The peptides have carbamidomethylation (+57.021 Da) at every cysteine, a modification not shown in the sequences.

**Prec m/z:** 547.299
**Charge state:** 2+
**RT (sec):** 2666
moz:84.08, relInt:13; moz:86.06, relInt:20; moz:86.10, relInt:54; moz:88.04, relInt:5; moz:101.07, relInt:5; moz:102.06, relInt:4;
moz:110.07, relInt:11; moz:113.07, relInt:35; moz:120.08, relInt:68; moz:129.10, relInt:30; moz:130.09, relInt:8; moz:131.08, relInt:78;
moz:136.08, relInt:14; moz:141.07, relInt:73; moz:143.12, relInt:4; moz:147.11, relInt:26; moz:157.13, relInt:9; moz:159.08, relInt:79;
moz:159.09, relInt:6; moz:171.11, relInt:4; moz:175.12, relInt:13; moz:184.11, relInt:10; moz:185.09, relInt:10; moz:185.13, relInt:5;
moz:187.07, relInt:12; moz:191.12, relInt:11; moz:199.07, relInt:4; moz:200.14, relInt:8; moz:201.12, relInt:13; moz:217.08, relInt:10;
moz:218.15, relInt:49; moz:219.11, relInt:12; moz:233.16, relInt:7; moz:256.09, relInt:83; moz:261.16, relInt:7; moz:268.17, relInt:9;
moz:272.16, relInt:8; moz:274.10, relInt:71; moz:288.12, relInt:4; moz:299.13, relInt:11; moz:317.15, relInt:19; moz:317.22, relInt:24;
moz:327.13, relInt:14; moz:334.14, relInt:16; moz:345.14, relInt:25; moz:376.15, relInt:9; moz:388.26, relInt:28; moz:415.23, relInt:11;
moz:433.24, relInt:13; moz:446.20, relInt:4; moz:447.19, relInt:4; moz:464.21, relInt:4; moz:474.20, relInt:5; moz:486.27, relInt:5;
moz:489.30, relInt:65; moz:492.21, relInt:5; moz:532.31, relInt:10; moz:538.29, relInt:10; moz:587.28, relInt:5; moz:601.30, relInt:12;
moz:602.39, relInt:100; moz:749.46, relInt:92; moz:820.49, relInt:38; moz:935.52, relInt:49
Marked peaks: 147.11 y1+, 218.15 y2+, 317.22 y3+, 388.26 y4+, 489.30 y5+, 602.39 y6+, 749.46 y7+, 820.49 y8+, 935.52 y9+, 159.08 b2+, 274.10 b3+, 345.14 b4+, 492.21 b5+, 129.10 y1-H2O+, 130.09 y1-NH3+, 200.14 y2-H2O+, 201.12 y2-NH3+, 141.07 b2-H2O+, 256.09 b3-H2O+, 327.13 b4-H2O+, 474.20 b5-H2O+, 587.28 b6-H2O+, 131.08 a2+, 317.15 a4+, 464.21 a5+, 538.29 prec-H2O++, 143.12 int(AV-CO), 171.11 int(AV), 187.07 int(DA), 191.12 int(AF-CO), 199.07 int(TD-H2O), 217.08 int(TD), 219.11 int(AF), 233.16 int(FL-CO), 261.16 int(FL), 272.16 int(TAV), 288.12 int(TDA), 334.14 int(DAF), 433.24 int(AFLT), 84.08 immonium K-NH3, 86.10 immonium L/I, 88.04 immonium D, 120.08 immonium F
Top hit: GTDAFLTAVAK
Reliability: 99%
Other contenders: none found
Molecular formula: C49H80N12O16
Bond coverage: 9 of 10
Source protein: Nitrogenase molybdenum-iron protein beta chain (nifK, Q0RAV6)
Residues: 333-343
Taxon: Frankia alni
Observed mass: 1092.583 Da
Residues whose order the peaks leave open: G1-T2

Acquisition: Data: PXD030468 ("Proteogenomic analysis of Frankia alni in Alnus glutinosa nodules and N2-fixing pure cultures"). The biological source of the sample is Frankia alni. enzyme=trypsin. Measured on Q Exactive HF.